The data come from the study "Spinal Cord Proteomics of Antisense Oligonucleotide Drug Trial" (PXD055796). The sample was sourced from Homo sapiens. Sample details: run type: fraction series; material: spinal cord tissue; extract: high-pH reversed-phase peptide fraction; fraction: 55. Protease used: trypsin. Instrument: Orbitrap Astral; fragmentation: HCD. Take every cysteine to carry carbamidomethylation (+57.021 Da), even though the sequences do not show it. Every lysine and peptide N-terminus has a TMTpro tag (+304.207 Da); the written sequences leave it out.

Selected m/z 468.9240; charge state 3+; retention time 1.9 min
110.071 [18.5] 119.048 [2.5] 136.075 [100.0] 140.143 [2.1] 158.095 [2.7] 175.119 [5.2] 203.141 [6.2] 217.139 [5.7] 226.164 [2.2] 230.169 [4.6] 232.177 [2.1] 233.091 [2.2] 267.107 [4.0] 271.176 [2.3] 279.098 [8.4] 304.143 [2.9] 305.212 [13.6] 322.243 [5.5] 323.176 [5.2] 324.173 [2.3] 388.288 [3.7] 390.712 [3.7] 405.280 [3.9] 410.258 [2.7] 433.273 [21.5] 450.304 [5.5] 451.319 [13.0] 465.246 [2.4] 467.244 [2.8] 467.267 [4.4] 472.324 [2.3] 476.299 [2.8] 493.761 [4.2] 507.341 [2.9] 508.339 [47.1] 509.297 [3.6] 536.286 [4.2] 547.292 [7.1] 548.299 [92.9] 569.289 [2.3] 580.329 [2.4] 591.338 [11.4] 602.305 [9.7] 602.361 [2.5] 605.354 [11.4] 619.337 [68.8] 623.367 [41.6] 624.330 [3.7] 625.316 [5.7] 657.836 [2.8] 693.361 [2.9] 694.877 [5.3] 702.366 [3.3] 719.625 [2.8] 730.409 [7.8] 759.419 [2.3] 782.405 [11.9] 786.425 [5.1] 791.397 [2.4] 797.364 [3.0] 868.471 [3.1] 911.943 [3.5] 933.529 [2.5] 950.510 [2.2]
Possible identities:
* QDAYDGK - 99%
Mods: only the fixed ones | Precursor mass error: -2.9 ppm | Bond coverage: 6 of 6 | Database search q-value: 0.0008 | Source protein: HLA class I histocompatibility antigen, A alpha chain (HLA-A, P04439) | Protein positions: 139-145 | Organism: Homo sapiens
Labelled peaks: y1 +K 451.319, y1++ 226.164, y2 +G 508.339, y3 +D 623.367, y4 +Y 786.425, b1 +Q 433.273, b2 +D 548.299, b3 +A 619.337, b4 +Y 782.405, y3-H2O 605.354, b3-NH3 602.305, a1 405.280, a3 591.338, int YD 279.098, imm(Y) 136.075, cleaved tag 305.212